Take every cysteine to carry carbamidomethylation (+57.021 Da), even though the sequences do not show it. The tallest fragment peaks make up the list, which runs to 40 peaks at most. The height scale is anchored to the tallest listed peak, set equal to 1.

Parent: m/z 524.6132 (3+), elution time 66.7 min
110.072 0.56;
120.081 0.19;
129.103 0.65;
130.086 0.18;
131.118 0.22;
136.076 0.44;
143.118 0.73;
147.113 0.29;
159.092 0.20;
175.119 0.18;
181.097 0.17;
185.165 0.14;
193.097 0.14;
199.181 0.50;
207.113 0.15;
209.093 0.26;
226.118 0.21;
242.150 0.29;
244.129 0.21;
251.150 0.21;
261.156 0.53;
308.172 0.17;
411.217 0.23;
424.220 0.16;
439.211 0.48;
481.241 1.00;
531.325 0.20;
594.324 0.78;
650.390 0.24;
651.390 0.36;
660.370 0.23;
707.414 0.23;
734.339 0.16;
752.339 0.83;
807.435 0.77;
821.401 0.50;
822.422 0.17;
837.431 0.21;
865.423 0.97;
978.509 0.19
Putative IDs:
1. MGLHPSEIIIGYNK (high)
Error: +0.0 ppm | Explained intensity: 58% | Species: Solanum lycopersicum
Peak identities: 110.072: imm. H | 129.103: y1-H2O+ | 130.086: y1-NH3+ | 136.076: imm. Y | 147.113: y1+ | 244.129: y2-NH3+ | 251.150: internal LH | 261.156: y2+ | 308.172: internal GLH | 411.217: a4+ | 424.220: y3+ | 439.211: b4+ | 481.241: y4+ | 594.324: y5+ | 707.414: y6+ | 752.339: b7+ | 837.431: a8+ | 865.423: b8+ | 978.509: b9+

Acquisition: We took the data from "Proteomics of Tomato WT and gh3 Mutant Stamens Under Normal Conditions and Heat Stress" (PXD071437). Biological source: Solanum lycopersicum. The sample: strain: Micro-Tom; material: stamens from 10 mm floral buds. Digestion of the proteins employed trypsin. The mass spectrometer was Q Exactive.